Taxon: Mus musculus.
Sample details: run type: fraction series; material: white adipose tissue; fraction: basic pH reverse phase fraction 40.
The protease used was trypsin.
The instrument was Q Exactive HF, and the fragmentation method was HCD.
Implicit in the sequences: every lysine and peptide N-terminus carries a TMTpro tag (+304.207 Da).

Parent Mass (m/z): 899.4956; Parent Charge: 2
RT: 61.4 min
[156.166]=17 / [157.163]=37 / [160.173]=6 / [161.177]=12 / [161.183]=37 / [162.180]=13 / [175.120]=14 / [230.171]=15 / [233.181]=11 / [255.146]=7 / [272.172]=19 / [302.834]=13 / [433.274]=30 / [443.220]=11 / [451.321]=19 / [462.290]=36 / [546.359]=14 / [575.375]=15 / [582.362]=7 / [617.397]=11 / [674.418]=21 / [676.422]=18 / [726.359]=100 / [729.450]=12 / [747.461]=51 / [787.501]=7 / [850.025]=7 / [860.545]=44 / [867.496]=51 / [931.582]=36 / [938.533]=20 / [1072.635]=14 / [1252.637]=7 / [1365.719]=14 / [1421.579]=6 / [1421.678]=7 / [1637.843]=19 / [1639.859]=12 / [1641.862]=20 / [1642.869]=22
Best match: QLAGLVADYYQPR (confident, 99%)
Modified residues: only the fixed ones
Chemical formula: C76[13C]7H129N19[15N]2O23
Calculated mass: 1796.9746 Da
Error: +1.2 ppm
Cleavages seen: 8 of 12
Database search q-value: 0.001
From protein: Alpha-N-acetylglucosaminidase (Naglu, O88325)
Protein positions: 660-672
Observed mass: 1796.977 Da
Order not shown by the fragments: V6-D8, Y9-Q11
Annotated peaks: y1 175.120, y2-NH3 255.146, y2 272.172, b1 433.274, b2 546.359, b3 617.397, b4 674.418, y5 726.359, b5 787.501, b8 1072.635, y11 1252.637, y12 1365.719